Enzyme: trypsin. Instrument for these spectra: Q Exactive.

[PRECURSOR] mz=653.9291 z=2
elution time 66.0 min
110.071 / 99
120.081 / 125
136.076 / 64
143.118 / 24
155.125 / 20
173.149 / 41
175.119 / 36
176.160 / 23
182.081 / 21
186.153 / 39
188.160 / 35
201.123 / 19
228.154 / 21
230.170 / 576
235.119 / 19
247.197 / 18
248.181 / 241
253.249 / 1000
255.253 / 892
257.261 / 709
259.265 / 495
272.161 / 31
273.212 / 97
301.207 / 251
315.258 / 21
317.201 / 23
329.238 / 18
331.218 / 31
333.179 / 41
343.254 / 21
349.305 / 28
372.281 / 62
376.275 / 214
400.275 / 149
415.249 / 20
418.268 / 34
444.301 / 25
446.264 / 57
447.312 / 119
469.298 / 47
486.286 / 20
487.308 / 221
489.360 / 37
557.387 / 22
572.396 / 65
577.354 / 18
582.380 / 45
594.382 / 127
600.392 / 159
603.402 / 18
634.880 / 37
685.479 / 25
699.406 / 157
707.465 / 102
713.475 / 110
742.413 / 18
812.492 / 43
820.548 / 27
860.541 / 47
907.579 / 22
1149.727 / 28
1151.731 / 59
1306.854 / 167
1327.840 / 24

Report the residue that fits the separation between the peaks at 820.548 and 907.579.
The peaks are 87.031 apart, matching serine (S) with residue mass 87.032.

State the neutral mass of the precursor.
Multiplying (m/z − 1.00728) by 2 gives a neutral mass of 1305.844 Da.

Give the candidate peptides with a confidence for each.
[TMT6plex]-AVSLIFAK[TMT6plex]
Probability correct: 0.99

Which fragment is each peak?
Imm-F at 120.08, intact tag at 230.17, a(1) at 273.21, b(1) at 301.21, a(2) at 372.28, y(1) at 376.28, b(2) at 400.28, y(2) at 447.31, b(3)-H2O at 469.30, b(3) at 487.31, a(4) at 572.40, y(3)-NH3 at 577.35, b(4)-H2O at 582.38, y(3) at 594.38, b(4) at 600.39, a(5) at 685.48, y(4) at 707.47, b(5) at 713.48, y(5) at 820.55, b(6) at 860.54, y(6) at 907.58, precursor at 1306.85

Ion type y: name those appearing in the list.
y1, y2, y3, y4, y5 and y6.